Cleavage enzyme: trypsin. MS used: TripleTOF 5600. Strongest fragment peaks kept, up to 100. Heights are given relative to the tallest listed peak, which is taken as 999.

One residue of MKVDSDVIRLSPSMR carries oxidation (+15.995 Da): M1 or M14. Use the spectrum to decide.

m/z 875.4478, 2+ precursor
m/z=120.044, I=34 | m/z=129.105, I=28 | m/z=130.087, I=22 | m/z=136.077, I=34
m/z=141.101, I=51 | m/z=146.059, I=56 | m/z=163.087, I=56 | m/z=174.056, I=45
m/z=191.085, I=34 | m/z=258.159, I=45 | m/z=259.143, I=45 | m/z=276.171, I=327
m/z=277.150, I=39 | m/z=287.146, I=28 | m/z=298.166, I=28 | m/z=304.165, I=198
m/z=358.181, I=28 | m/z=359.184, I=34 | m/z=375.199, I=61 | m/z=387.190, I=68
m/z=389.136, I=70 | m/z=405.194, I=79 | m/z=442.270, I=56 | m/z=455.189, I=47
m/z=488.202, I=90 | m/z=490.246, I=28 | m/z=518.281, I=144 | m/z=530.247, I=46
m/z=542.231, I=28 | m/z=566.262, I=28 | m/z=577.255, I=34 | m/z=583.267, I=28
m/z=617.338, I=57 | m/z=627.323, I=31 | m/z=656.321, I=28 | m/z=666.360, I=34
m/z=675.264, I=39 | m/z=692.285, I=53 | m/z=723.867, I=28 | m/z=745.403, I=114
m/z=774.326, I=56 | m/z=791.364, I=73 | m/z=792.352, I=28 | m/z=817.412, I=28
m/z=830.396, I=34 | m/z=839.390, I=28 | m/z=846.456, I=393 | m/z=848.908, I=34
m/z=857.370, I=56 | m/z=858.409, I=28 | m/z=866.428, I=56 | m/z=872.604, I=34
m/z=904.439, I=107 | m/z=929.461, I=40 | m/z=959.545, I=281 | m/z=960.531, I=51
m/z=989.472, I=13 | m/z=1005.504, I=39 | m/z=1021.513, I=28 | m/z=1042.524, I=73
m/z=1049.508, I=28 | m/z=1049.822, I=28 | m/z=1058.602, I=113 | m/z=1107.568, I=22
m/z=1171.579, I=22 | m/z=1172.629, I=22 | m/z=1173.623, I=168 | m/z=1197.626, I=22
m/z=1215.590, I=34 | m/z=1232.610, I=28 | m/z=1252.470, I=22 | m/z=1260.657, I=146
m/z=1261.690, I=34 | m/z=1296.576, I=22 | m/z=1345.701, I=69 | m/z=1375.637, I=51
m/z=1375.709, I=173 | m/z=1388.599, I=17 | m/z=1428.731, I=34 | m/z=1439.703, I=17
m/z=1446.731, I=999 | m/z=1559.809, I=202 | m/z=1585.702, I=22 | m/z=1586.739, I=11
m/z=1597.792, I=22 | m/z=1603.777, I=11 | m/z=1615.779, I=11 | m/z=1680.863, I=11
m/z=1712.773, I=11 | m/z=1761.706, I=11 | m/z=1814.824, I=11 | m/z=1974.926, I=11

Modification site M1, peptide M[Oxidation]KVDSDVIRLSPSMR. y7 at 846.456, y8 at 959.545 and y12 at 1375.709 can be explained by M1 but not by M14.

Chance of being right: 0.90
Interpreted peaks: 490.246 = y4; 846.456 = y7; 959.545 = y8; 1058.602 = y9; 1375.709 = y12; 375.199 = b3; 577.255 = b5; 692.285 = b6; 791.364 = b7; 904.439 = b8; 1173.623 = b10; 1260.657 = b11; 358.181 = b3-NH3; 675.264 = b6-NH3; 774.326 = b7-NH3; 1042.524 = b9-H2O; 866.428 = prec-H2O++